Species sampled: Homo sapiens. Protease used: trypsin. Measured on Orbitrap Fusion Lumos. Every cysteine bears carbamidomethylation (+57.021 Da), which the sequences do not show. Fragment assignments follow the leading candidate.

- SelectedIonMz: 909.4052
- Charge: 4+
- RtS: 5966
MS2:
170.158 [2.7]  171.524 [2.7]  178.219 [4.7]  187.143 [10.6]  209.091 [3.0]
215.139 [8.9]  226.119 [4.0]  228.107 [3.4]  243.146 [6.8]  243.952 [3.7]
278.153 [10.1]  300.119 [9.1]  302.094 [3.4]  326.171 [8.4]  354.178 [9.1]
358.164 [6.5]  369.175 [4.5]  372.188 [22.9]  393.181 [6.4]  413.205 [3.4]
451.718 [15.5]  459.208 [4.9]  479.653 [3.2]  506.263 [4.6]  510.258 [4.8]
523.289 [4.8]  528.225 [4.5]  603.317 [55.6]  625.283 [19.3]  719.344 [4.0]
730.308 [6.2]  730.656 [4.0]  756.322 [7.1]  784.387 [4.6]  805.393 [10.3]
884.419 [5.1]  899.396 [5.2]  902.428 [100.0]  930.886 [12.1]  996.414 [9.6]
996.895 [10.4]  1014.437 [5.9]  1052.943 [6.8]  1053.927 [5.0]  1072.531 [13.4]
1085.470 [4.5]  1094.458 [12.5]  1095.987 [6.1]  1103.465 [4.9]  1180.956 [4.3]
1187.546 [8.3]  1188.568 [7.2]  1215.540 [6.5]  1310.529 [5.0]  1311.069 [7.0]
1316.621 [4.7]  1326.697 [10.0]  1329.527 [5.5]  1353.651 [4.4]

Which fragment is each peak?
278.153 y2 +MK, 393.181 y3 +D, 506.263 y4 +L, 603.317 y5 +P, 902.428 y8 +PSD, 451.718 y8²⁺, 1072.531 y10 +GI, 1187.546 y11 +N(deam), 1316.621 y12 +E, 1311.069 y23²⁺, 243.146 b2 +NK, 372.188 b3 +E, 784.387 b7, 899.396 b8 +D, 1014.437 b9 +D, 1085.470 b10 +A, 1329.527 b12 +ED, 930.886 b16²⁺, 996.414 b17²⁺ +M, 1052.943 b18²⁺ +I, 1103.465 b19²⁺ +T, 1310.529 b23²⁺, 884.419 y8-H2O, 226.119 b2-NH3, 354.178 b3-H2O, 1094.458 b19-H2O²⁺, 1215.540 b21-H2O²⁺, 187.143 int(IT-CO), 215.139 int(IT), 300.119 int(PSD), 326.171 int(DPL), 413.205 int(PSEV), 459.208 int(TIEN(deam)), 510.258 int(PSDPL), 625.283 int(PSDPLD)

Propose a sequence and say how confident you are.
NKEPSEVDDAEDKCENMITIEN(deam)GIPSDPLDMK, 0.98

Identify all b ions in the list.
b2, b3, b7, b8, b9, b10, b12, b16, b17, b18, b19 and b23.